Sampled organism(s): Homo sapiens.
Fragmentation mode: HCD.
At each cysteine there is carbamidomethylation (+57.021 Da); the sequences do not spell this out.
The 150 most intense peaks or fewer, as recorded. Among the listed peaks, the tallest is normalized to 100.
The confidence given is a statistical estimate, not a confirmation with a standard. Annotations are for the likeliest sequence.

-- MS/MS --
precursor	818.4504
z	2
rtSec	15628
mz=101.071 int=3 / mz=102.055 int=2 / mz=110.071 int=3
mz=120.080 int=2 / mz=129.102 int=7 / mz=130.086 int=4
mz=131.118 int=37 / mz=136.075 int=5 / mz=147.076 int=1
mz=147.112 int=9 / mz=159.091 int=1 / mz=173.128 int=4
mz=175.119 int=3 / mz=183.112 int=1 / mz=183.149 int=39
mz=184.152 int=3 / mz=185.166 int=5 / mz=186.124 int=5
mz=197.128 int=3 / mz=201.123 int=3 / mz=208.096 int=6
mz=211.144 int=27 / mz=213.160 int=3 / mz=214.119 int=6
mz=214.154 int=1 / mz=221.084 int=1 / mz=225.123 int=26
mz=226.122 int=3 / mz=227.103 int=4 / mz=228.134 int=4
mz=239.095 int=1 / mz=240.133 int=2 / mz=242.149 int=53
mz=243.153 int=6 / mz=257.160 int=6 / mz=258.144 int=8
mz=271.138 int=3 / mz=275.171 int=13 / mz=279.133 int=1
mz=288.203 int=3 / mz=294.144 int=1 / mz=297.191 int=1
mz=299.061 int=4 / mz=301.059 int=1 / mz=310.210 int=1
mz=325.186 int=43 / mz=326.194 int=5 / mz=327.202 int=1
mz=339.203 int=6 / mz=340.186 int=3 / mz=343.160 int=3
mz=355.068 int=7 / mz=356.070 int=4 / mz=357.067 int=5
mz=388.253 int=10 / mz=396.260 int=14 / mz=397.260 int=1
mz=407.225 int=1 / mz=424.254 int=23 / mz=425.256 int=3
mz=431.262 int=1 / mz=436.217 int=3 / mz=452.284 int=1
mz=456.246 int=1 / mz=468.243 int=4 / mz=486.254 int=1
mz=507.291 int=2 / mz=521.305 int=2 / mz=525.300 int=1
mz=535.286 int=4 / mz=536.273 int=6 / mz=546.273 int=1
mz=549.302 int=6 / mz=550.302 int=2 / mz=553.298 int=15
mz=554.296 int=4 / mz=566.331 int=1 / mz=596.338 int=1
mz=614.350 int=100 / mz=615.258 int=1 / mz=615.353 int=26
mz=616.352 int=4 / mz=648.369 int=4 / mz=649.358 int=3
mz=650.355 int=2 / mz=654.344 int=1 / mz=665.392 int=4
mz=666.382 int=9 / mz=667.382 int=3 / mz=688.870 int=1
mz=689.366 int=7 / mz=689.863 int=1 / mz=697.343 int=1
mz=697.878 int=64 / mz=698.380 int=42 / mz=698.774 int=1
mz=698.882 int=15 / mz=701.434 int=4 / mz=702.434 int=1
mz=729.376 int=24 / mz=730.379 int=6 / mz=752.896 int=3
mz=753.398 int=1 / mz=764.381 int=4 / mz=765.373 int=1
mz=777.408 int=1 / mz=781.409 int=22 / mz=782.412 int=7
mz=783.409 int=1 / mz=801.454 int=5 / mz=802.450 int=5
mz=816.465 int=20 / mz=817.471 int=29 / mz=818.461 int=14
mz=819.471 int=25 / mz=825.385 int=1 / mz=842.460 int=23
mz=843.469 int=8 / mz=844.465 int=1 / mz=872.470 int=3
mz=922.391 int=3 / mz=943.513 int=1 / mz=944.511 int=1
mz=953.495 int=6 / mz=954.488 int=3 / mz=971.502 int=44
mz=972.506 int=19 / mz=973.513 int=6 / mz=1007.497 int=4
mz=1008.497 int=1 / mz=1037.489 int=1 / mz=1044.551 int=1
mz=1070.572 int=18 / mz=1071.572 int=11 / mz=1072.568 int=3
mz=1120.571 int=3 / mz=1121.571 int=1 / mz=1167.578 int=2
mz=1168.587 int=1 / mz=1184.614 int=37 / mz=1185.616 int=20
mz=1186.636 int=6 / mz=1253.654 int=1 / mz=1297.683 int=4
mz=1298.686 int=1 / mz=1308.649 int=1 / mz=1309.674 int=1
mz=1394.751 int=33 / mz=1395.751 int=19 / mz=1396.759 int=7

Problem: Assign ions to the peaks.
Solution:
| m/z | ion |
|---|---|
| 101.07 | Q immonium |
| 102.06 | E immonium |
| 129.10 | y1-H2O |
| 130.09 | y1-NH3 |
| 147.11 | y1 |
| 183.15 | int(PL-CO) |
| 184.15 | int(PL-CO) M+1 |
| 186.12 | int(NV-CO) |
| 211.14 | int(PL) |
| 214.12 | int(NV) |
| 214.15 | a2 |
| 225.12 | b2-NH3 |
| 227.10 | int(PE) |
| 228.13 | int(LN) |
| 242.15 | b2 |
| 243.15 | b2 M+1 |
| 257.16 | y2-H2O |
| 258.14 | y2-NH3 |
| 275.17 | y2 |
| 325.19 | int(PLN) |
| 327.20 | int(LNV) |
| 339.20 | b3 |
| 340.19 | int(PEI) |
| 343.16 | int(NVE) |
| 388.25 | y3 |
| 424.25 | int(PLNV) |
| 425.26 | int(PLNV) M+1 |
| 452.28 | b4 |
| 456.25 | int(LNVE) |
| 468.24 | int(PEIQ) |
| 486.25 | y8²⁺ |
| 549.30 | b5-NH3 |
| 550.30 | b5-NH3 M+1 |
| 553.30 | int(PLNVE) |
| 566.33 | b5 |
| 596.34 | y5-H2O |
| 614.35 | y5 |
| 615.35 | y5 M+1 |
| 616.35 | y5 M+2 |
| 648.37 | b6-NH3 |
| 649.36 | y11²⁺ |
| 665.39 | b6 |
| 666.38 | int(PLNVEI) |
| 667.38 | int(PLNVEI) M+1 |
| 688.87 | y12-H2O²⁺ |
| 689.37 | y12-NH3²⁺ |
| 689.86 | y12-NH3²⁺ M+1 |
| 697.88 | y12²⁺ |
| 698.38 | y12²⁺ M+1 |
| 698.88 | y12²⁺ M+2 |
| 729.38 | y6 |
| 730.38 | y6 M+1 |
| 752.90 | y13-H2O²⁺ |
| 753.40 | y13-H2O²⁺ M+1 |
| 777.41 | b7-NH3 |
| 842.46 | y7 |
| 843.47 | y7 M+1 |
| 844.47 | y7 M+2 |
| 953.50 | y8-H2O |
| 971.50 | y8 |
| 972.51 | y8 M+1 |
| 973.51 | y8 M+2 |
| 1070.57 | y9 |
| 1071.57 | y9 M+1 |
| 1072.57 | y9 M+2 |
| 1167.58 | y10-NH3 |
| 1168.59 | y10-NH3 M+1 |
| 1184.61 | y10 |
| 1185.62 | y10 M+1 |
| 1394.75 | y12 |
| 1395.75 | y12 M+1 |
| 1396.76 | y12 M+2 |

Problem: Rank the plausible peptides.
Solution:
1. LQPLNVEIDPEIQK	99%